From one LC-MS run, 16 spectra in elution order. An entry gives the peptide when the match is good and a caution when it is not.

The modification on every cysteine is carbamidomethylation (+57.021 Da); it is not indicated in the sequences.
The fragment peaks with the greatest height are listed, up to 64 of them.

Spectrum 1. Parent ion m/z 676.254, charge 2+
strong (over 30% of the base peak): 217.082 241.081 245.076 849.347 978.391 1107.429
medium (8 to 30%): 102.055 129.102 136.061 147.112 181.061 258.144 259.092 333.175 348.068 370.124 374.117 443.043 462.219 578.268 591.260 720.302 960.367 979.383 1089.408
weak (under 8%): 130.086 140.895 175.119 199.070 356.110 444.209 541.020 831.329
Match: DEEEEEEEGEK, 0.99
What each peak is: 147.11 y1 +K; 333.18 y3 +GE; 462.22 y4 +E; 591.26 y5 +E; 720.30 y6 +E; 849.35 y7 +E; 978.39 y8 +E; 1107.43 y9 +E; 245.08 b2 +DE; 374.12 b3 +E; 129.10 y1-H2O; 130.09 y1-NH3; 258.14 y2-H2O; 444.21 y4-H2O; 831.33 y7-H2O; 960.37 y8-H2O; 1089.41 y9-H2O; 356.11 b3-H2O; 217.08 a2; 241.08 int. EE-H2O; 259.09 int. EE; 102.06 imm E

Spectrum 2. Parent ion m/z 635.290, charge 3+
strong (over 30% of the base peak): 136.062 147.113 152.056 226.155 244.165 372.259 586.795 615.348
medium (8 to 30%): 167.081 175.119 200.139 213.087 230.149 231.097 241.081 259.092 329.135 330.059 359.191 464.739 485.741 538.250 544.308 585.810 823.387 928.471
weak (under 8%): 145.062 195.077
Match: EEEEQKESGDGAAGDPKK, 0.90
What each peak is: 147.11 y1 +K; 372.26 y3 +PK; 544.31 y5 +GD; 615.35 y6 +A; 823.39 y16^2; 259.09 b2 +EE; 241.08 b2-H2O; 231.10 a2

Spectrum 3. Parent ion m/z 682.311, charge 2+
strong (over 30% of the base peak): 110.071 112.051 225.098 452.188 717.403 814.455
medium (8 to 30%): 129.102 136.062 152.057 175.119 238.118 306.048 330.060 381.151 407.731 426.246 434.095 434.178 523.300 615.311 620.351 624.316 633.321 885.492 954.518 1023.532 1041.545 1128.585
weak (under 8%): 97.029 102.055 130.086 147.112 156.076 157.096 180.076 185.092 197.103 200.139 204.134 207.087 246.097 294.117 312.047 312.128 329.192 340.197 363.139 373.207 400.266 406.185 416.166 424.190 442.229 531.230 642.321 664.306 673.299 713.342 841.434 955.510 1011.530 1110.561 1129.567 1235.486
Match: HSSS(ph)APPPPPPGR, 0.98
What each peak is: 175.12 y1 +R; 329.19 y3 +PG; 426.25 y4 +P; 523.30 y5 +P; 620.35 y6 +P; 717.40 y7 +P; 814.46 y8 +P; 407.73 y8^2; 885.49 y9 +A; 225.10 b2 +HS; 312.13 b3 +S; 954.52 y10-H3PO4; 1041.55 y11-H3PO4; 1128.59 y12-H3PO4; 207.09 b2-H2O; 294.12 b3-H2O; 381.15 b4-H3PO4; 452.19 b5-H3PO4; 197.10 a2; 633.32 prec-H3PO4^2; 673.30 prec-H2O^2; 110.07 imm H

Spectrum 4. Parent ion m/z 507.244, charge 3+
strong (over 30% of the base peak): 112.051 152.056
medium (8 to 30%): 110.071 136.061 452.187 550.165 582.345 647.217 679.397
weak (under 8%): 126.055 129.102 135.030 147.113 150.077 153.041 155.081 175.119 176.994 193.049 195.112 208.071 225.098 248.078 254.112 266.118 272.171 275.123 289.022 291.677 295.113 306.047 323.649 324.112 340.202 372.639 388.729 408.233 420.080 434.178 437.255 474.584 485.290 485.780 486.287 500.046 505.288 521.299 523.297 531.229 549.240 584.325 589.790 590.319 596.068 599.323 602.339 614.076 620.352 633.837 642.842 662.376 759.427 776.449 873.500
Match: HSS(ph)SAPPPPPPGRR, 0.60; HSSS(ph)APPPPPPGRR, 0.35
The doubt is over which residue is modified.
What each peak is (first sequence): 175.12 y1 +R; 485.29 y4 +PGR; 582.35 y5 +P; 291.68 y5^2; 679.40 y6 +P; 340.20 y6^2; 776.45 y7 +P; 388.73 y7^2; 873.50 y8 +P; 437.26 y8^2; 485.78 y9^2 +P; 521.30 y10^2 +A; 225.10 b2 +HS; 550.17 b5 +S(ph)SA; 647.22 b6 +P; 324.11 b6^2; 372.64 b7^2 +P; 662.38 y6-NH3; 759.43 y7-NH3; 599.32 y12-H3PO4^2; 642.84 y13-H3PO4^2; 452.19 b5-H3PO4; 549.24 b6-H3PO4; 275.12 b6-H3PO4^2; 323.65 b7-H3PO4^2; 474.58 prec-H3PO4^3; 155.08 int. PG; 195.11 int. PP; 408.23 int. PPGR; 505.29 int. PPPGR; 602.34 int. PPPPGR; 110.07 imm H

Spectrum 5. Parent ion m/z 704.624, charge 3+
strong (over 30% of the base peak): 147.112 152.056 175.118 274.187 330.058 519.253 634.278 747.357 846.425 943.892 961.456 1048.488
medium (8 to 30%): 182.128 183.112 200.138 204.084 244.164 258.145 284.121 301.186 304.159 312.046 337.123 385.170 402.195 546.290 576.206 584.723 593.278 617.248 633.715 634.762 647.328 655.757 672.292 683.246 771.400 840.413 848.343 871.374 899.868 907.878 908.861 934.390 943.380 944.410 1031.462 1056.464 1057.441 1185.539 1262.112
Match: KASDDS(ph)NEHSDVIDSQER, 0.90; KAS(ph)DDSNEHSDVIDSQER, 0.05
The doubt is over which residue is modified.
What each peak is (first sequence): 175.12 y1 +R; 304.16 y2 +E; 519.25 y4 +SQ; 634.28 y5 +D; 747.36 y6 +I; 846.43 y7 +V; 961.46 y8 +D; 1048.49 y9 +S; 1185.54 y10 +H; 593.28 y10^2; 200.14 b2 +KA; 402.20 b4 +SD; 576.21 b10^2; 633.72 b11^2 +D; 683.25 b12^2 +V; 617.25 y5-NH3; 1031.46 y9-NH3; 907.88 y16-H3PO4^2; 943.38 y17-H3PO4^2; 182.13 b2-H2O; 183.11 b2-NH3; 385.17 b4-NH3; 584.72 b11-H3PO4^2

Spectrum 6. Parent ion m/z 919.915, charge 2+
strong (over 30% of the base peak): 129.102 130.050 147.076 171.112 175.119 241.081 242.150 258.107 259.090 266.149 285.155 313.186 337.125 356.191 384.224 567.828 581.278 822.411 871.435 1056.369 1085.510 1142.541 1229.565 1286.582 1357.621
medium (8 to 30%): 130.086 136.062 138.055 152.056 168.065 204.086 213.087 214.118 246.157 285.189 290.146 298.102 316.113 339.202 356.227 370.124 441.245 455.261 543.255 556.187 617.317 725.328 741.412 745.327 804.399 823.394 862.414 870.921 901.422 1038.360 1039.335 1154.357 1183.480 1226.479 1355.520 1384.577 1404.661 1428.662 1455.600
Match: VAAAAAGSGPSPPGS(ph)PGHDR, 0.90; VAAAAAGSGPS(ph)PPGSPGHDR, 0.10
The doubt is over which residue is modified.
What each peak is (first sequence): 175.12 y1 +R; 290.15 y2 +D; 581.28 y5 +PGH; 1183.48 y11; 1455.60 y15; 171.11 b2 +VA; 242.15 b3 +A; 313.19 b4 +A; 384.22 b5 +A; 455.26 b6 +A; 901.42 y9-H3PO4; 1085.51 y11-H3PO4; 543.26 y11-H3PO4^2; 1142.54 y12-H3PO4; 1229.57 y13-H3PO4; 1286.58 y14-H3PO4; 1357.62 y15-H3PO4; 1428.66 y16-H3PO4; 822.41 b11-H2O; 285.19 a4; 356.23 a5; 870.92 prec-H3PO4^2; 214.12 int. AAA; 285.16 int. AAAA

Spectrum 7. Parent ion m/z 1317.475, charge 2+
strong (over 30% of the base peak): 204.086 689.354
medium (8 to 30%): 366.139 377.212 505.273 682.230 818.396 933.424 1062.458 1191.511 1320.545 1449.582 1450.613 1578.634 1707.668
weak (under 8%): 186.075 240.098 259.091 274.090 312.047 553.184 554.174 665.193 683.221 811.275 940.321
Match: EQES(ph)DEEEEEEEEDEPSGATTR, 0.99
What each peak is: 377.21 y3 +TTR; 505.27 y5 +GA; 689.35 y7 +PS; 818.40 y8 +E; 933.42 y9 +D; 1062.46 y10 +E; 1191.51 y11 +E; 1320.55 y12 +E; 1449.58 y13 +E; 1578.63 y14 +E; 1707.67 y15 +E; 240.10 b2-H2O; 259.09 int. EE

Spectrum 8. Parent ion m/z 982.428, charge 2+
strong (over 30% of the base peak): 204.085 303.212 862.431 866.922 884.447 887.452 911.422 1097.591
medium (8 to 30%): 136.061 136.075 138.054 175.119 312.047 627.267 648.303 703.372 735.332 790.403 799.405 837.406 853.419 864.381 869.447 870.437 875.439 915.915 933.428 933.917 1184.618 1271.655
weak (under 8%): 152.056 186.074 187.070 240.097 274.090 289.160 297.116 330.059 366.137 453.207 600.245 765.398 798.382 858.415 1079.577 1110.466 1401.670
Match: TS(ph)S(ph)KESSPIPSPTSDRK, 0.65; T(ph)SS(ph)KESSPIPSPTSDRK, 0.25; T(ph)S(ph)SKESSPIPSPTSDRK, 0.05
The doubt is over which residue is modified.
What each peak is (first sequence): 303.21 y2 +RK; 703.37 y6; 790.40 y7 +S; 887.45 y8 +P; 1097.59 y10 +PI; 1184.62 y11 +S; 1271.66 y12 +S; 869.45 y8-H2O; 1079.58 y10-H2O; 799.41 y15-H3PO4^2; 933.43 prec-H3PO4^2

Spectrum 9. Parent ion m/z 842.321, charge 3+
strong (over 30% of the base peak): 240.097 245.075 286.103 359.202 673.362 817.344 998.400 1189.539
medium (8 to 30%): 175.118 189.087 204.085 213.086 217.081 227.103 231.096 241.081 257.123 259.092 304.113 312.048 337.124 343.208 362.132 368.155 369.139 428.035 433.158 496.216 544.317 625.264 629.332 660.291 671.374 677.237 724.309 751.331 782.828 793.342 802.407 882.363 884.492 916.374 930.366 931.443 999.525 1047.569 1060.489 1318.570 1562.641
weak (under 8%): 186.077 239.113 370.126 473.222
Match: STDEYS(ph)EADEEEEEEEGKPSR, 0.98
What each peak is: 175.12 y1 +R; 359.20 y3 +PS; 544.32 y5 +GK; 673.36 y6 +E; 802.41 y7 +E; 931.44 y8 +E; 1060.49 y9 +E; 1189.54 y10 +E; 1318.57 y11 +E; 724.31 y12^2 +E; 1562.64 y13 +D; 817.34 y14^2 +A; 189.09 b2 +ST; 304.11 b3 +D; 433.16 b4 +E; 916.37 y16-H3PO4^2; 286.10 b3-H2O; 217.08 int. TD; 231.10 int. EE-CO; 241.08 int. EE-H2O; 245.08 int. DE; 259.09 int. EE

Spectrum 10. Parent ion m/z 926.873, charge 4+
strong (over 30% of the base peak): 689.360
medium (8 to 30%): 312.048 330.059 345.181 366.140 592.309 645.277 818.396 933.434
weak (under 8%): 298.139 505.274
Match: SVS(ph)EPAEDKKEQESDEEEEEEEEDEPSGATTR, 0.20; SVSEPAEDKKEQES(ph)DEEEEEEEEDEPSGATTR, 0.20; S(ph)VSEPAEDKKEQESDEEEEEEEEDEPSGATTR, 0.20
The doubt is over which residue is modified.
What each peak is (first sequence): 505.27 y5; 592.31 y6 +S; 689.36 y7 +P; 345.18 y7^2; 818.40 y8 +E; 933.43 y9 +D; 298.14 int. EPA

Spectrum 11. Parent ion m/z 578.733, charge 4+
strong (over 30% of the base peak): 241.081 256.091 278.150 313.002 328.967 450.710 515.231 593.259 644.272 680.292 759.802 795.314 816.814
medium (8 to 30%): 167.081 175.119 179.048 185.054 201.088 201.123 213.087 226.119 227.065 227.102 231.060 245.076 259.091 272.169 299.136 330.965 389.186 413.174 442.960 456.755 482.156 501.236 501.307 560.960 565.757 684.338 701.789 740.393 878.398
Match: RRAEEEEEEEDDDSGEEMK, 0.90
What each peak is: 278.15 y2 +MK; 593.26 y5 +GEE; 680.29 y6 +S; 795.31 y7 +D; 450.71 b7^2; 515.23 b8^2 +E; 644.27 b10^2 +EE; 701.79 b11^2 +D; 816.81 b13^2 +DD; 389.19 y3-H2O; 201.09 int. AE; 227.07 int. ED-H2O; 231.06 int. DD; 241.08 int. EE-H2O; 245.08 int. ED; 259.09 int. EE

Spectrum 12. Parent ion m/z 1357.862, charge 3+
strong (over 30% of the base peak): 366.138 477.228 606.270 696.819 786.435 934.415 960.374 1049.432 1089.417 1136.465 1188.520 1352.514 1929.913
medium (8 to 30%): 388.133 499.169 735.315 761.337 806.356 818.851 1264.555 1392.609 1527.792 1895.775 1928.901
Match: EEEEGEKEEEEGQEEEEEEEDEGAKSDQAEEGGSEK, 0.90
What each peak is: 477.23 y5; 606.27 y6 +E; 735.32 y7 +E; 806.36 y8 +A; 934.42 y9 +Q; 1049.43 y10 +D; 1136.47 y11 +S; 1264.56 y12 +K; 1392.61 y14 +GA; 696.82 y14^2; 761.34 y15^2 +E; 818.85 y16^2 +D; 388.13 b3 +EEE; 960.37 b8; 1089.42 b9 +E; 499.17 b4-H2O

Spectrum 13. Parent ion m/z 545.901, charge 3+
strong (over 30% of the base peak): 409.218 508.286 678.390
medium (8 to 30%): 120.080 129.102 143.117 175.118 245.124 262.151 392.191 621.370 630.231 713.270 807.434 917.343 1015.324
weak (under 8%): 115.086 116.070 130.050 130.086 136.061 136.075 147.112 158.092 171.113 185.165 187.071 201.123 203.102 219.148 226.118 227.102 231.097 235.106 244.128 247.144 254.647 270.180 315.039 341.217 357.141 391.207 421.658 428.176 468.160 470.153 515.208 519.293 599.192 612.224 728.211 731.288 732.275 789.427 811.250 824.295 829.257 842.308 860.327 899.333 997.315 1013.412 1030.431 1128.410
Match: DKS(ph)DSDTEGLVFSR, 0.60; DKSDS(ph)DTEGLVFSR, 0.30; KDS(ph)DSDTEGLVFSR, 0.05
What each peak is (first sequence): 175.12 y1 +R; 262.15 y2 +S; 409.22 y3 +F; 508.29 y4 +V; 254.65 y4^2; 621.37 y5 +L; 678.39 y6 +G; 807.43 y7 +E; 244.13 b2 +DK; 728.21 b6; 829.26 b7 +T; 1015.32 b9 +EG; 1128.41 b10 +L; 731.29 b13^2 +VFS; 158.09 y1-NH3; 245.12 y2-NH3; 391.21 y3-H2O; 392.19 y3-NH3; 789.43 y7-H2O; 226.12 b2-H2O; 227.10 b2-NH3; 428.18 b4-H3PO4; 515.21 b5-H3PO4; 630.23 b6-H3PO4; 811.25 b7-H2O; 860.33 b8-H3PO4; 917.34 b9-H3PO4; 997.32 b9-H2O; 1030.43 b10-H3PO4; 143.12 int. GL-CO; 171.11 int. GL; 187.07 int. EG; 203.10 int. TE-CO; 219.15 int. VF-CO; 231.10 int. TE; 235.11 int. FS; 247.14 int. VF; 270.18 int. GLV; 120.08 imm F

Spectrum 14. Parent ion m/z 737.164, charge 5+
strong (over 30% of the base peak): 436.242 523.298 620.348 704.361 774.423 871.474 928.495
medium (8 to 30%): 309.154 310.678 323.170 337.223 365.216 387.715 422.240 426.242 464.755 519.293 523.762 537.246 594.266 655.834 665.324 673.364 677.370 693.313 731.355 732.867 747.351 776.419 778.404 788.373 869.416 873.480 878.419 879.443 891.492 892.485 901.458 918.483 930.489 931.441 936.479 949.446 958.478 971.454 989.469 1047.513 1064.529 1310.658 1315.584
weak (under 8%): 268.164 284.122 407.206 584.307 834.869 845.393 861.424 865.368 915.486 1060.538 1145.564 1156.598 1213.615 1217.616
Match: EKVVS(ph)PPATPDNPADSPAPGPLGPPGPMGPPGPPGPPR, 0.90
What each peak is: 426.24 y4; 523.30 y5 +P; 620.35 y6 +P; 310.68 y6^2; 677.37 y7 +G; 774.42 y8 +P; 387.72 y8^2; 871.47 y9 +P; 436.24 y9^2; 928.50 y10 +G; 464.76 y10^2; 1156.60 y12 +PM; 1213.62 y13 +G; 1310.66 y14 +P; 655.83 y14^2; 704.36 y15^2 +P; 732.87 y16^2 +G; 989.47 b9; 1315.58 b12 +PDN; 891.49 b9-H3PO4; 971.45 b9-H2O; 1217.62 b12-H3PO4; 878.42 b18-H3PO4^2; 1060.54 b22-H3PO4^2; 268.16 int. GPL; 284.12 int. PAD; 309.15 int. GPPG; 323.17 int. PAPG; 365.22 int. PGPL; 422.24 int. PGPLG; 519.29 int. PGPLGP; 537.25 int. PPGPMG

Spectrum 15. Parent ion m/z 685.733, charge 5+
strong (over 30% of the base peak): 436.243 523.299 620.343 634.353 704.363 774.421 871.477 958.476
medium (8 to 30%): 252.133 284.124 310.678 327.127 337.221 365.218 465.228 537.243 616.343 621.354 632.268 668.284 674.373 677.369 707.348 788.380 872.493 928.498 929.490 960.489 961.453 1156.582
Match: VVS(ph)PPATPDNPADSPAPGPLGPPGPMGPPGPPGPPR, 0.55; VVSPPAT(ph)PDNPADSPAPGPLGPPGPMGPPGPPGPPR, 0.25; VVSPPATPDNPADS(ph)PAPGPLGPPGPMGPPGPPGPPR, 0.10
The doubt is over which residue is modified.
What each peak is (first sequence): 523.30 y5; 620.34 y6 +P; 310.68 y6^2; 677.37 y7 +G; 774.42 y8 +P; 871.48 y9 +P; 436.24 y9^2; 928.50 y10 +G; 1156.58 y12 +PM; 704.36 y15^2 +PPG; 365.22 b4-H3PO4; 634.35 b7-H3PO4; 960.49 b10-H3PO4; 252.13 int. PGP; 284.12 int. PAD; 327.13 int. PDN

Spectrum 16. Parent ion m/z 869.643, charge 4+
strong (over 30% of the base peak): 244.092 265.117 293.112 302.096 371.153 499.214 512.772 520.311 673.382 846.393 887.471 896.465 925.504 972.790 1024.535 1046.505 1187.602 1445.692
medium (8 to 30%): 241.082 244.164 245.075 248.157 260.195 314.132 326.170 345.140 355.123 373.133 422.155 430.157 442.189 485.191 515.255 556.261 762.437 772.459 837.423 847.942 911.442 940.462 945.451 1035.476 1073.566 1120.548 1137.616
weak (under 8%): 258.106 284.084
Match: GEDAGMSSEDDGLPRS(ph)PPEMSLLHDVGPGTTIK, 0.50; GEDAGMSS(ph)EDDGLPRSPPEMSLLHDVGPGTTIK, 0.20; GEDAGMS(ph)SEDDGLPRSPPEMSLLHDVGPGTTIK, 0.15
The doubt is over which residue is modified.
What each peak is (first sequence): 260.20 y2 +IK; 673.38 y7; 772.46 y8 +V; 887.47 y9 +D; 1024.54 y10 +H; 512.77 y10^2; 1137.62 y11 +L; 847.94 y16^2; 896.47 y17^2 +P; 302.10 b3 +GED; 373.13 b4 +A; 430.16 b5 +G; 284.08 b3-H2O; 355.12 b4-H2O; 345.14 a4; 244.09 int. DAG

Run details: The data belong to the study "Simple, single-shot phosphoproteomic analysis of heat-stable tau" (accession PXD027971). The study covers Macaca mulatta and Rattus norvegicus. Recorded for this sample: material: dorsolateral prefrontal cortex; time: 19.5 years of age; age group: aged, low tau phosphorylation; extract: heat-stable fraction, TiO2 phosphopeptide enrichment. The peptides come from proteins digested with trypsin. Data acquired on Q Exactive.